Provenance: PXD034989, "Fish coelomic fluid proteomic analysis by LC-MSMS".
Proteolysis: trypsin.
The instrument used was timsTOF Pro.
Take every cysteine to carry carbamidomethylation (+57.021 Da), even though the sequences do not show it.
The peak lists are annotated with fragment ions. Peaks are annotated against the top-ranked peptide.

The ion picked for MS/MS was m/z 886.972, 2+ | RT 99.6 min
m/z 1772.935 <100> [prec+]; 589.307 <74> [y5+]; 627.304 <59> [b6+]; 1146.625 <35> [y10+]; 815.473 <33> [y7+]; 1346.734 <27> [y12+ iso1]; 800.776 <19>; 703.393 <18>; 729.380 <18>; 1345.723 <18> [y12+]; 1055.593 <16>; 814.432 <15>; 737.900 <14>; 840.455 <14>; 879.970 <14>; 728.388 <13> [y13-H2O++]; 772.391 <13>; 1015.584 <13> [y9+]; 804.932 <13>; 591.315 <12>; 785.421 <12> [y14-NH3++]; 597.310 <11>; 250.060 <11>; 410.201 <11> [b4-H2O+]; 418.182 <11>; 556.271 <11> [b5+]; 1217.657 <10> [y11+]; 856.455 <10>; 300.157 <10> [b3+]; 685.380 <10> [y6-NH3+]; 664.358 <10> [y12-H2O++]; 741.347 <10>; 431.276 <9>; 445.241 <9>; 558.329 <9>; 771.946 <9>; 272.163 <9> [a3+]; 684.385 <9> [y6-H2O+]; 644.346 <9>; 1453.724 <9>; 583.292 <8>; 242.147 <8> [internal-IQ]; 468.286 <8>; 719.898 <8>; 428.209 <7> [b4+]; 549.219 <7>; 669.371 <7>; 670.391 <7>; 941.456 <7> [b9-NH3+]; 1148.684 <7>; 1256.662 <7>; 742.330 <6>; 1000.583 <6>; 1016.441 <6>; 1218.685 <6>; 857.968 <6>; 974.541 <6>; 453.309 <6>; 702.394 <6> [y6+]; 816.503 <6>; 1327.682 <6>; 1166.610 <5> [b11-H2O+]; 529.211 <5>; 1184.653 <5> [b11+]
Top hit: (ac)-SGIQQAMSLLIASFHK
ID confidence: firm, 99%
Modifications: acetylation on the N-terminus | Theoretical neutral mass: 1771.9291 Da | Share of listed intensity explained: 56% | Bond coverage: 8 of 15 | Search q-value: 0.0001